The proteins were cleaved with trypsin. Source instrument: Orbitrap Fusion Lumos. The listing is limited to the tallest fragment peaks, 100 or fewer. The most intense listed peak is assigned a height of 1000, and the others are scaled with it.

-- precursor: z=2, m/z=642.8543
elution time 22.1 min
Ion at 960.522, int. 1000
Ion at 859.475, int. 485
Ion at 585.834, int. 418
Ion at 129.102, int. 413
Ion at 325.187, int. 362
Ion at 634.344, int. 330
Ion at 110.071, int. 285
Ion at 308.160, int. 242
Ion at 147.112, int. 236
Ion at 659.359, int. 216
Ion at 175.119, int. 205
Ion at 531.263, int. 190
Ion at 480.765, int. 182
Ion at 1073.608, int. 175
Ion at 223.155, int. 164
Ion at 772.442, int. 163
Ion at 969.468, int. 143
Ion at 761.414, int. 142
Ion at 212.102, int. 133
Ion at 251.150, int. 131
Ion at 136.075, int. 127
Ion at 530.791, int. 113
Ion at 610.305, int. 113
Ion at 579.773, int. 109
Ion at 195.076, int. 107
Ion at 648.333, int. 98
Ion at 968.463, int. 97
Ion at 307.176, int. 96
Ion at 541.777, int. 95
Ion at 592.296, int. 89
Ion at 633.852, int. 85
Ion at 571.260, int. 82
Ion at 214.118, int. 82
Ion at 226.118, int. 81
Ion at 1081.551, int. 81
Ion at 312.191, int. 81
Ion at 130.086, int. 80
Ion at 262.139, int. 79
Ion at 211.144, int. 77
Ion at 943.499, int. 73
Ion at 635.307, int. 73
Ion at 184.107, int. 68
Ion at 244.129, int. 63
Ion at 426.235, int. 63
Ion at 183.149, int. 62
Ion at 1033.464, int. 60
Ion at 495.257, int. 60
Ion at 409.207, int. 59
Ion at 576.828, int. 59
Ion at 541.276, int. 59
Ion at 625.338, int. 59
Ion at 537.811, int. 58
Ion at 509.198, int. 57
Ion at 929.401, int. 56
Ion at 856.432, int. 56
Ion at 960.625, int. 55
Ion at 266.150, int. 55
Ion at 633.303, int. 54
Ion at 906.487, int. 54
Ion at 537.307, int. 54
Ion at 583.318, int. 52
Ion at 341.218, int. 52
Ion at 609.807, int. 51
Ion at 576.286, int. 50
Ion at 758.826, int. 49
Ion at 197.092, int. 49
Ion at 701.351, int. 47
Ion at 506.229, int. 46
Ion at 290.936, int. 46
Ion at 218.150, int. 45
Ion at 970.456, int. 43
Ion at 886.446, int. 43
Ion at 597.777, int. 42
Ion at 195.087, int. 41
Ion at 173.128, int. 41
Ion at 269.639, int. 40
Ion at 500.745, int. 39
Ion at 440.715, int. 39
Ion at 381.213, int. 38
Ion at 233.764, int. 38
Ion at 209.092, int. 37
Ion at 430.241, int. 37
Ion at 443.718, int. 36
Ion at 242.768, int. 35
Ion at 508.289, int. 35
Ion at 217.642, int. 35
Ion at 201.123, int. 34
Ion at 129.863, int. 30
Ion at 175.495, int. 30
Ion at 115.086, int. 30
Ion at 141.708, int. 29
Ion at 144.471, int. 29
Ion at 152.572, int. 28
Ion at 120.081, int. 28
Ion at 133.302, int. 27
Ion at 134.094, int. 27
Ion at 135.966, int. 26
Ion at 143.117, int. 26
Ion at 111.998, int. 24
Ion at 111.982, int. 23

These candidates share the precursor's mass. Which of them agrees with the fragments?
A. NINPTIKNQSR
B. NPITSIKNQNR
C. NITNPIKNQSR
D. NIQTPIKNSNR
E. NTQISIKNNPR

Candidate B. b and y ions matched in the spectrum: 2 for A, 14 for B, 2 for C, 2 for D and 2 for E.

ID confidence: 99%
Annotation: 960.52 y(8); 859.48 y(7); 585.83 y(10)++; 325.19 b(3); 634.34 p-NH3++; 308.16 b(3)-NH3; 659.36 y(5); 175.12 y(1); 531.26 y(4); 480.77 y(8)++; 1073.61 y(9); 772.44 y(6); 212.10 b(2); 195.08 b(2)-NH3; 307.18 b(3)-H2O; 633.85 p-H2O++; 312.19 internal-PIT; 211.14 internal-PI; 943.50 y(8)-NH3; 184.11 a(2); 426.24 b(4); 183.15 internal-PI-CO; 495.26 b(5)-H2O; 409.21 b(4)-NH3; 576.83 y(10)-H2O++; 537.81 y(9)++ iso1; 537.31 y(9)++; 173.13 internal-SI-CO; 430.24 y(7)++; 201.12 internal-SI